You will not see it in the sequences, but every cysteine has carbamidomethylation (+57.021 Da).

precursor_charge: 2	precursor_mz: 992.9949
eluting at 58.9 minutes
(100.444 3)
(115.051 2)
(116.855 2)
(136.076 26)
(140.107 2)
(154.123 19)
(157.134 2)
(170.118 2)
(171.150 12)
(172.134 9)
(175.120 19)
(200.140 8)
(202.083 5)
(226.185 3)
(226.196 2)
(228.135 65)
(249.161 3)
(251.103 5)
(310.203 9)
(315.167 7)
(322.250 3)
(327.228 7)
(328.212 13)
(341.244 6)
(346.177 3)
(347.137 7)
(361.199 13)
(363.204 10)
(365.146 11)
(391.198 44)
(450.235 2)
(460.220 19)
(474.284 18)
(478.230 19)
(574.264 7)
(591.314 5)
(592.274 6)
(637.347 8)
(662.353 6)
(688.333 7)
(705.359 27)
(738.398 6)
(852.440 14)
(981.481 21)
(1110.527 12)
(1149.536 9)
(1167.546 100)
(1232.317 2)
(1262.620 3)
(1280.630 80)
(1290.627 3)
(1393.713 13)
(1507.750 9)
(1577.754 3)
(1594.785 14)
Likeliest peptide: [Carbamyl]-ALYSNILGEENTYLWR (strong, 85%) / something unlisted (very weak, 15%)
PTMs: carbamylation on the N-terminus
Elemental formula: C90H133N23O28
Precursor error: +3.1 ppm
Taxon: Mus musculus
Observed mass: 1983.975 Da
Stretches of unproven order: none
Fragment matches: 115.051 (b1); 136.076 (immonium Y); 175.120 (y1); 200.140 (a2); 202.083 (internal SN); 228.135 (b2); 251.103 (internal YS); 315.167 (internal SNI); 347.137 (internal YSN-18); 361.199 (y2); 363.204 (a3); 365.146 (internal YSN); 391.198 (b3); 450.235 (a4); 460.220 (b4-18); 474.284 (y3); 478.230 (b4); 574.264 (b5-18); 592.274 (b5); 637.347 (y4); 688.333 (b6-17); 705.359 (b6); 738.398 (y5); 852.440 (y6); 981.481 (y7); 1110.527 (y8); 1149.536 (y9-18); 1167.546 (y9); 1262.620 (y10-18); 1280.630 (y10); 1393.713 (y11); 1507.750 (y12); 1577.754 (y13-17); 1594.785 (y13)

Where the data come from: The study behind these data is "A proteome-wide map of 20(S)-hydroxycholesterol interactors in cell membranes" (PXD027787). Species sampled: Mus musculus. Conditions of this sample: strain: NIH3T3; material: cell lysate; extract: biotinylated 20(S)-hydroxycholesterol probe pulldown. Proteolysis was carried out with trypsin. Fragmentation type: HCD.